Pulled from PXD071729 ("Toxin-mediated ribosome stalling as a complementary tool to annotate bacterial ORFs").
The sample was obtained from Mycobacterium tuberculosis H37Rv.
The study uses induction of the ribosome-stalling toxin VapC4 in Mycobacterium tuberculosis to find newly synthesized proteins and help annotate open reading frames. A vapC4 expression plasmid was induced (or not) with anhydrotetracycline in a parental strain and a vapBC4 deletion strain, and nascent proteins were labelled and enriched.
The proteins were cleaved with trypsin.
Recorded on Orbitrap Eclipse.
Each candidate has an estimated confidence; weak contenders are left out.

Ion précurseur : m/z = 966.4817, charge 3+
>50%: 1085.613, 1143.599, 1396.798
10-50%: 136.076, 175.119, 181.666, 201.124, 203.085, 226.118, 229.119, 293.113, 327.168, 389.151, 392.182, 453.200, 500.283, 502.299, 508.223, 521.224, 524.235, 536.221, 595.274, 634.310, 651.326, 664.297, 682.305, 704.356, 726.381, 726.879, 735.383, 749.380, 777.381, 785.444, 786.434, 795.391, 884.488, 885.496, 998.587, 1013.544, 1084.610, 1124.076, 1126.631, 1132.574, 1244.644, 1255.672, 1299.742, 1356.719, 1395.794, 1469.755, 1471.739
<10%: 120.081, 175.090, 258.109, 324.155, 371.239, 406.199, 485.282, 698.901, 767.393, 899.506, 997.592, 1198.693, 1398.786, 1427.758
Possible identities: {"DLYELPPEEAASIPQTPTQLSDVIDR": "90%"}
Calculated mass: 2896.4342 Da | Precursor error: -3.8 ppm | Backbone bonds with an ion: 10 of 25 | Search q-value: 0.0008 | Protein: Glutamine synthetase (glnA1, P9WN39) | Measured neutral mass: 2896.423 Da
Marked peaks: 136.076 [imm(Y)]; 175.119 [y1]; 201.124 [a2]; 229.119 [b2]; 324.155 [internal-PPE]; 327.168 [internal-PQT]; 392.182 [b3]; 406.199 [internal-LYE]; 453.200 [internal-PPEE]; 502.299 [y4]; 521.224 [b4]; 524.235 [internal-PPEEA]; 595.274 [internal-PPEEAA]; 634.310 [b5]; 704.356 [y6]; 726.381 [y13-H2O^2]; 726.879 [y13-H2O^2+i]; 735.383 [y13^2]; 1132.574 [y21^2]; 1143.599 [y10]; 1244.644 [y11]; 1469.755 [y13]
Probable co-eluting peptide: MAADFPTISLVNSVNPVR, 2+, precursor 966.01. Ions: 203.085 [b2]; 371.239 [y3]; 389.151 [b4]; 485.282 [y4]; 536.221 [b5]; 884.488 [y8]; 1084.610 [y10]; 1395.794 [y13]